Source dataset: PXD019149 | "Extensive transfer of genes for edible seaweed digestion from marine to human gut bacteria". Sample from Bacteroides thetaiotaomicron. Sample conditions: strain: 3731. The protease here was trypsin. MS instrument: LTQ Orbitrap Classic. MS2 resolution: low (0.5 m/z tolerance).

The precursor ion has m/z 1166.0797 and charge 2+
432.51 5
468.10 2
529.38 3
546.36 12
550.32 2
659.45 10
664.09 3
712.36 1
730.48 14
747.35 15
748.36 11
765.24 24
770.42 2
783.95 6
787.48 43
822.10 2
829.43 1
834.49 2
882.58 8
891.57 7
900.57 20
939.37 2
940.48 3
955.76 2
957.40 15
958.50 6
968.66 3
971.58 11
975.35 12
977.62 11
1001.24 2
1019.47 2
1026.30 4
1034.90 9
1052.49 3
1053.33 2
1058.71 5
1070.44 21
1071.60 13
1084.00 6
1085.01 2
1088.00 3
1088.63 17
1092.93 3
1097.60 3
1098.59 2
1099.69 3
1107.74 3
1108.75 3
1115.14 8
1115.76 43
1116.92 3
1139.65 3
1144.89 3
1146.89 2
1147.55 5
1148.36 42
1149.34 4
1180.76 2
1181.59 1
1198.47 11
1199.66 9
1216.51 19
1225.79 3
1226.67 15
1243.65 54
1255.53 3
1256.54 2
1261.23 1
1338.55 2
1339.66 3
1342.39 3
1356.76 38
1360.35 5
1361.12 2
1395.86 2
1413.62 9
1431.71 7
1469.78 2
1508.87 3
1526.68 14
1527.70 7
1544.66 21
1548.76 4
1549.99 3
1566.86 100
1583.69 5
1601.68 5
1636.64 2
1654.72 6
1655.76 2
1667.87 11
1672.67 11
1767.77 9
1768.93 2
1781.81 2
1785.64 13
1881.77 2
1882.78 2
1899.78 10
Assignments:
| m/z | ion |
|---|---|
| 546.36 | y5+ |
| 659.45 | y6+ +L |
| 730.48 | y7+ +A |
| 787.48 | y8+ +G |
| 900.57 | y9+ +L |
| 971.58 | y10+ +A |
| 1058.71 | y11+ +S |
| 1115.76 | y12+ +G |
| 1243.65 | y13+ +Q |
| 1356.76 | y14+ +I |
| 1566.86 | y16+ +PI |
| 783.95 | y16++ |
| 1667.87 | y17+ +T |
| 891.57 | y18++ +N |
| 977.62 | y20++ +GD |
| 1034.90 | y21++ +D |
| 664.09 | b6+ |
| 765.24 | b7+ +T |
| 975.35 | b9+ +PI |
| 1088.63 | b10+ +I |
| 1216.51 | b11+ +Q |
| 1431.71 | b14+ +GSA |
| 1544.66 | b15+ +L |
| 1601.68 | b16+ +G |
| 1672.67 | b17+ +A |
| 1785.64 | b18+ +L |
| 1899.78 | b19+ +N |
| 529.38 | y5-NH3+ |
| 1097.60 | y12-H2O+ |
| 1225.79 | y13-H2O+ |
| 1226.67 | y13-NH3+ |
| 1339.66 | y14-NH3+ |
| 1548.76 | y16-H2O+ |
| 747.35 | b7-H2O+ |
| 957.40 | b9-H2O+ |
| 1070.44 | b10-H2O+ |
| 1198.47 | b11-H2O+ |
| 1255.53 | b12-H2O+ |
| 1413.62 | b14-H2O+ |
| 1526.68 | b15-H2O+ |
| 1583.69 | b16-H2O+ |
| 1654.72 | b17-H2O+ |
| 1767.77 | b18-H2O+ |
| 1881.77 | b19-H2O+ |
| 1116.92 | y12+ isotope |
| 1199.66 | b11-H2O+ isotope |
Call: DFDGDNTPIIQGSALGALNGVEK
Confidence: confident, 99%
PTMs: none
Chemical formula: C100H159N27O37
Calculated monoisotopic mass: 2330.1390 Da
Matched intensity: 76%
Protein match: Elongation factor Tu (tuf, Q8A463)
Species: Bacteroides thetaiotaomicron